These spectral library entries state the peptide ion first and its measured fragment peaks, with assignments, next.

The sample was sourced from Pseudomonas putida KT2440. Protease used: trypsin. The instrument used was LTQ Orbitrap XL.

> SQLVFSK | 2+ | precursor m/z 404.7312
	60.045[58%] = a1
	67.542[24%]
	70.029[2%]
	70.065[2%]
	72.081[100%] = immonium V
	84.081[5%] = immonium K-NH3
	86.097[39%] = immonium L/I
	105.066[67%]
	110.071[2%]
	120.080[16%] = immonium F
	129.102[11%] = y1-H2O
	131.081[3%]
	147.112[8%] = y1
	175.118[5%]
	181.060[18%]
	187.107[13%]
	199.071[2%] = b2-NH3
	213.158[9%] = int LV
	215.102[2%]
	216.097[50%] = b2
	234.144[33%] = y2
	330.129[7%]
	381.211[33%] = y3
	456.230[13%]
	480.279[17%] = y4
	593.364[34%] = y5
	704.399[9%] = y6-NH3
Match confidence: very high